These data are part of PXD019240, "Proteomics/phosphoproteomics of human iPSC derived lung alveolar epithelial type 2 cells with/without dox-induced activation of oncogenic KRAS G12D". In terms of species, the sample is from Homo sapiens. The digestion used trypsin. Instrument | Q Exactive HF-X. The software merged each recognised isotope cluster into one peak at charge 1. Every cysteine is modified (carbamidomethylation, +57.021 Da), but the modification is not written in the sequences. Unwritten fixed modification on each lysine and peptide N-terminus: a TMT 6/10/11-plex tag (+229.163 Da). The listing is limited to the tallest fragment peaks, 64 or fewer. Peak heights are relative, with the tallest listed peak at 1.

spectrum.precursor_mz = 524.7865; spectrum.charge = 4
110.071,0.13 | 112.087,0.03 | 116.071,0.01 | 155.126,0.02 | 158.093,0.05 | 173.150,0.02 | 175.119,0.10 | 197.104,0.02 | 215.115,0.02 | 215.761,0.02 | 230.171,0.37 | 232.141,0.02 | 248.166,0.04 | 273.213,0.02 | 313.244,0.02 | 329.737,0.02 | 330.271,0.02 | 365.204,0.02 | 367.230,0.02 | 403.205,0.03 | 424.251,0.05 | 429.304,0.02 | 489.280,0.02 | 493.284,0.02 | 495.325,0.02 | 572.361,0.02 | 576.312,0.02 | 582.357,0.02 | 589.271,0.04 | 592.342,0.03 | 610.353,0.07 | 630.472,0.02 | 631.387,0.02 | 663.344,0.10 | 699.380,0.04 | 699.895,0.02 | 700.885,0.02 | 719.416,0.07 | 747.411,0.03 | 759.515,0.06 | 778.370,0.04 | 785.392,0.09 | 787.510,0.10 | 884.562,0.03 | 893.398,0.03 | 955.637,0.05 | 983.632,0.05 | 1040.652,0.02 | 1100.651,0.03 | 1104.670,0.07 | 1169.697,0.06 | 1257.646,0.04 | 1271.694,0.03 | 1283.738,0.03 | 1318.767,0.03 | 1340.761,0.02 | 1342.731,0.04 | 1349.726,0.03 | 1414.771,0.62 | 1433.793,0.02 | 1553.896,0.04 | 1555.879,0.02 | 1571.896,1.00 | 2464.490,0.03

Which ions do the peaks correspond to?
y1 (175.119); y2 (232.141); y5 (489.280); y6 (576.312); y7 (663.344); y8 (778.370); y9 (893.398); y11 (1349.726); b1 (367.230); b2 (424.251); b4 (610.353); b5 (747.411); b6 (1104.670); b8 (1318.767); b9 (1433.793); y1-17 (158.093); y2-17 (215.115); b4-18 (592.342); b5-18(2+) (365.204); a3 (495.325); a4 (582.357); a5 (719.416); precursor(3+) (699.380); int. KVD (572.361); Imm-H (110.071); Imm-R-17 (112.087); cleaved tag (230.171)

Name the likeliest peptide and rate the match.
HGVSHKVDDSSGSIGR (confidence 0.99)

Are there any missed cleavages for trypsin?
The sequence shows 1: after K6.

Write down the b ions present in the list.
b1, b2, b4, b5, b6, b8 and b9.